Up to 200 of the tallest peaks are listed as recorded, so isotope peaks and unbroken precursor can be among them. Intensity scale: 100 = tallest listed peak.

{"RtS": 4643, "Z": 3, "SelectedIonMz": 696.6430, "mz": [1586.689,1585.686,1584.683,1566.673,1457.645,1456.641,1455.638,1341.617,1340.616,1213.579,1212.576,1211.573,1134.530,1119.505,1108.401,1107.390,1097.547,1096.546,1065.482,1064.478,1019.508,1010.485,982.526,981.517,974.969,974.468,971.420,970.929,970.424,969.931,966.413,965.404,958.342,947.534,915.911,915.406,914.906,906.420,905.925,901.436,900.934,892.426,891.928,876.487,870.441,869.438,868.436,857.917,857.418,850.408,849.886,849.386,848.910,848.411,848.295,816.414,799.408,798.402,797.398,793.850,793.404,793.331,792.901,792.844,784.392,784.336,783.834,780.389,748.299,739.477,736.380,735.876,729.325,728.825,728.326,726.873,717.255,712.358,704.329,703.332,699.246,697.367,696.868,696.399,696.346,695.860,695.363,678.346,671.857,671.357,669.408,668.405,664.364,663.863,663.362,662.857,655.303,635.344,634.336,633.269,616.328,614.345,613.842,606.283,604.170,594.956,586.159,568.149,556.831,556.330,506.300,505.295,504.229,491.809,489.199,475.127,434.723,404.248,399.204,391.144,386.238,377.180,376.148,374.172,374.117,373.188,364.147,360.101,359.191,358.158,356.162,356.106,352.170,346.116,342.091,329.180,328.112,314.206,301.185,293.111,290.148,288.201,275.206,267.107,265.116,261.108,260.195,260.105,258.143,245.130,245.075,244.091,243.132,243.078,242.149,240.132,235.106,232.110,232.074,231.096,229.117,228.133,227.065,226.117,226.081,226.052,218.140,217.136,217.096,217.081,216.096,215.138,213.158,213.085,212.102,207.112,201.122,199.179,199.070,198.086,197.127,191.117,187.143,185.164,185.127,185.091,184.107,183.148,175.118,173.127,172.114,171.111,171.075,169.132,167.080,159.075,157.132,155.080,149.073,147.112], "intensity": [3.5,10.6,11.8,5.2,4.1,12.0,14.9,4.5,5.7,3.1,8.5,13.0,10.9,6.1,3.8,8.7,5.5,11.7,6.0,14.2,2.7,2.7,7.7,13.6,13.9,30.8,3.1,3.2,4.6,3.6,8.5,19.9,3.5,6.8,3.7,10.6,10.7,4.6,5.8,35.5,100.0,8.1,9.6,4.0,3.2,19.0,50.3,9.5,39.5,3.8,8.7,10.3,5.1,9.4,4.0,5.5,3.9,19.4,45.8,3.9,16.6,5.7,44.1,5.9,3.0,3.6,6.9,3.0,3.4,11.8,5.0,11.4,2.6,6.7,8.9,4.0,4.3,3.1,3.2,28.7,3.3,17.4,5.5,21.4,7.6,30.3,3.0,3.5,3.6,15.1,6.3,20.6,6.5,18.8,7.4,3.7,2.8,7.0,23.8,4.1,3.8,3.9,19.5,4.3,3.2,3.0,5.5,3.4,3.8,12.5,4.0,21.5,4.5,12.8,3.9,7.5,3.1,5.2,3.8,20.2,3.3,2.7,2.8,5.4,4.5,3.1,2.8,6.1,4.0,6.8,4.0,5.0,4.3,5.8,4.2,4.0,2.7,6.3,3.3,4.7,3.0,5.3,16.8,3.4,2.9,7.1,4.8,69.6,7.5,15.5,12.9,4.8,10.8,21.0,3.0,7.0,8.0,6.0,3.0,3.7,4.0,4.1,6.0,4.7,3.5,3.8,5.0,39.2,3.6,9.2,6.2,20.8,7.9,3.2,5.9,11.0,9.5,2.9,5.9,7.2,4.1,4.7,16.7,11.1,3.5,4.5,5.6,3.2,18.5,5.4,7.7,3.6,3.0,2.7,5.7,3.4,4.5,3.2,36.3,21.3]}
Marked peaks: 147.112 [y1]; 275.206 [y2]; 404.248 [y3]; 505.295 [y4]; 634.336 [y5]; 797.398 [y6]; 399.204 [y6 2+]; 868.436 [y7]; 434.723 [y7 2+]; 981.517 [y8]; 1096.546 [y9]; 1211.573 [y10]; 606.283 [y10 2+]; 1340.616 [y11]; 1455.638 [y12]; 728.326 [y12 2+]; 1584.683 [y13]; 792.844 [y13 2+]; 849.386 [y14 2+]; 914.906 [y15 2+]; 260.105 [b2]; 391.144 [b3]; 504.229 [b4]; 633.269 [b5]; 748.299 [b6]; 1107.390 [b9]; 386.238 [y3-H2O]; 616.328 [y5-H2O]; 1566.673 [y13-H2O]; 783.834 [y13-H2O 2+]; 969.931 [y16-H2O 2+]; 970.424 [y16-NH3 2+]; 243.078 [b2-NH3]; 374.117 [b3-NH3]; 232.110 [a2]; 342.091 [internal DED-H2O]; 356.162 [internal MLE-H2O]; 358.158 [internal LED]; 359.191 [internal TEK]; 360.101 [internal DED]; 364.147 [internal AYE]; 373.188 [internal QML]; 374.172 [internal MLE]; 475.127 [internal DEDD]; 489.199 [internal MLED]; 261.108 [b2 M+1]; 506.300 [y4 M+1]; 635.344 [y5 M+1]; 728.825 [y12 2+ M+1]; 729.325 [y12 2+ M+2]; 784.336 [y13-H2O 2+ M+1]; 798.402 [y6 M+1]; 799.408 [y6 M+2]; 849.886 [y14 2+ M+1]; 869.438 [y7 M+1]; 870.441 [y7 M+2]; 915.406 [y15 2+ M+1]; 915.911 [y15 2+ M+2]; 970.929 [y16-NH3 2+ M+1]; 982.526 [y8 M+1]; 1097.547 [y9 M+1]; 1212.576 [y10 M+1]; 1213.579 [y10 M+2]; 1341.617 [y11 M+1]; 1456.641 [y12 M+1]; 1457.645 [y12 M+2]; 1585.686 [y13 M+1]; 1586.689 [y13 M+2]
Candidates, best first:
#1 MQMLEDEDDLAYETEKK, secure, 99%
Monoisotopic mass: 2086.9075 Da
Intensity explained: 36%
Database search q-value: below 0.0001
Protein match: Cytoplasmic dynein 1 heavy chain 1 (DYNC1H1, A0A671V6I0)
Organism: Sparus aurata
Probably co-isolated: AAFSENEDDESRPAVALIR (3+), giving 175.118 [y1]; 288.201 [y2]; 290.148 [b3]; 377.180 [b4]; 739.477 [y7]; 1108.401 [b10]

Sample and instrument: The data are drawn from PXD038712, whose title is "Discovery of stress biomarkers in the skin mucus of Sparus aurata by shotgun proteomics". The sample is from Sparus aurata. Conditions of this sample: material: skin mucus; treatment: hypoxia. Proteins were digested with trypsin. Instrument used: Q Exactive.